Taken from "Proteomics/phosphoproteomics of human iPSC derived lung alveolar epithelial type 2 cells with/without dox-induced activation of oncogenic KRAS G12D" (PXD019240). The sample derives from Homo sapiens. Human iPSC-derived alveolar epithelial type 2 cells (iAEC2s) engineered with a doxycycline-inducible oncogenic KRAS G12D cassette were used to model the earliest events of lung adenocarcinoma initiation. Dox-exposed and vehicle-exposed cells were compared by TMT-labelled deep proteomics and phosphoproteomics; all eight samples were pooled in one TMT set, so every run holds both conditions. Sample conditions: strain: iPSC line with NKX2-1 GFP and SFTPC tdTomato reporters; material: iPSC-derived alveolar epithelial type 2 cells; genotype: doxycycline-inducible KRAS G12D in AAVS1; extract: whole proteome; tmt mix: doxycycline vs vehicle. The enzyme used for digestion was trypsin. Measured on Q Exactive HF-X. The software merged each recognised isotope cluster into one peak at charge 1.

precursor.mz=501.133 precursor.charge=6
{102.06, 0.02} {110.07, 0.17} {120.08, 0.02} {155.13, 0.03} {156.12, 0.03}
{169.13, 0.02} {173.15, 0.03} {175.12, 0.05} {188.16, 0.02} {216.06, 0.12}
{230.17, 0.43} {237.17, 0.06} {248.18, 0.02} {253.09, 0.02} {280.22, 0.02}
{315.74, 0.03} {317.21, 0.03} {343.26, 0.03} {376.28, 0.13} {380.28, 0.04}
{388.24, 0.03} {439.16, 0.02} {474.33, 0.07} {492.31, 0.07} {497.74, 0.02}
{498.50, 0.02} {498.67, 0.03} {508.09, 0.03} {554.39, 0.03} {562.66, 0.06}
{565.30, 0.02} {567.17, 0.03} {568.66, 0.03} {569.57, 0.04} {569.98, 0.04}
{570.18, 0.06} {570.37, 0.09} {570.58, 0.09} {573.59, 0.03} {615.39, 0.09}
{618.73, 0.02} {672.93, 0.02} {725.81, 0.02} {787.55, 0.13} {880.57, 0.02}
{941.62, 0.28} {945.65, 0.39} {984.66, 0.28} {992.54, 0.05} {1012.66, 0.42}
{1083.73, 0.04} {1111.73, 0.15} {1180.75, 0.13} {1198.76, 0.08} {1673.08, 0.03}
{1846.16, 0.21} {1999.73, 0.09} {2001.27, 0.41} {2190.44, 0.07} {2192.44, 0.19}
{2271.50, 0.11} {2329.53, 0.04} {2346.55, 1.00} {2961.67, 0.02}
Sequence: [TMT6plex]-ISK[TMT6plex]PGAVSTPVK[TMT6plex]HADDHTPK[TMT6plex] [0.90]
Theoretical neutral mass: 3000.7532 Da
Intensity explained: 37%
Bonds covered: 8 of 19
Protein: Tight junction protein 1 (TJP1, Q07157)
Location: 346-365
Stretches of unproven order: S2-K3, P4-G5, T9-T18
What each peak is: 376.28 y(1), 237.17 y(2)++, 343.26 b(1), 787.55 b(3), 941.62 b(5), 1012.66 b(6), 1111.73 b(7), 1198.76 b(8), 1180.75 b(8)-H2O, 984.66 a(6), 1083.73 a(7), 439.16 internal HADD, 554.39 internal PVK[TMT6plex], 110.07 immonium H, 230.17 intact tag